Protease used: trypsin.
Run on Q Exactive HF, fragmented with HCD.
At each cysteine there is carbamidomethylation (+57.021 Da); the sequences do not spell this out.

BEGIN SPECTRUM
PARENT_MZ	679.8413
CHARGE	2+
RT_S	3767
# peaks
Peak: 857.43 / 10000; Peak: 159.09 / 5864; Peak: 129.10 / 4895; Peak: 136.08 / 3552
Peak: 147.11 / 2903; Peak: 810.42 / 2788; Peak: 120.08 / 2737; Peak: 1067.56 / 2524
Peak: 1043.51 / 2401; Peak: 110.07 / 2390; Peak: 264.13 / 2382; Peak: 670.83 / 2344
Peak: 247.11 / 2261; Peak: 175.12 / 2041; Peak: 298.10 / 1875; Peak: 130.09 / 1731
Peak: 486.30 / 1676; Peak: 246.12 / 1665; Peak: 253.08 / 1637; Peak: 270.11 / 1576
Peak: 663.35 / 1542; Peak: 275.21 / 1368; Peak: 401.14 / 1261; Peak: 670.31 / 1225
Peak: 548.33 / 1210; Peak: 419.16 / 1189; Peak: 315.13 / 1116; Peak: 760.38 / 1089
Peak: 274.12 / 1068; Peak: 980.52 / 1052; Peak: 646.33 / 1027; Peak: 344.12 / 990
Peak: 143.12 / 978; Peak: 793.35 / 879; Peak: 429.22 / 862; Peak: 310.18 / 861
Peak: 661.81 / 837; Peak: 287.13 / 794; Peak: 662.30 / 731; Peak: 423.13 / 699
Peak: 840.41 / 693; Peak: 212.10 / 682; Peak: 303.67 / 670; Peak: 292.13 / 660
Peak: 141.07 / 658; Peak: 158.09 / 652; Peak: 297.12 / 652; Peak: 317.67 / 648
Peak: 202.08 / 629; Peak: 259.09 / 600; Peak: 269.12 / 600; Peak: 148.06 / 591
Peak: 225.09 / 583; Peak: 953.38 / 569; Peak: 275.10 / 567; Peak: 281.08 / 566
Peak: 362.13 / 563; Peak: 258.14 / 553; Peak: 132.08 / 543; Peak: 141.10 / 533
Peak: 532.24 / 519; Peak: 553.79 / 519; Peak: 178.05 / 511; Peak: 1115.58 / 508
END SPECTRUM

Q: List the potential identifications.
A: QYSGLFDCIKK, 0.99

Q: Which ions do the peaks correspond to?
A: [(120.08, "immonium F"), (129.10, "y1-H2O"), (130.09, "y1-NH3"), (136.08, "immonium Y"), (147.11, "y1"), (258.14, "int. SGL"), (264.13, "a2"), (274.12, "b2-H2O"), (275.10, "b2-NH3"), (275.21, "y2"), (292.13, "b2"), (419.16, "b4-NH3"), (423.13, "int. FDC"), (532.24, "b5-NH3"), (548.33, "y4"), (663.35, "y5"), (670.83, "prec-H2O^2+"), (793.35, "b7-H2O"), (810.42, "y6"), (953.38, "b8-H2O"), (980.52, "y8"), (1067.56, "y9")]

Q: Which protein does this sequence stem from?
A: Uncharacterized protein (GEV33_013914, A0A8J6H6Z1), residues 329 to 339.

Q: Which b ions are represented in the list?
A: b2.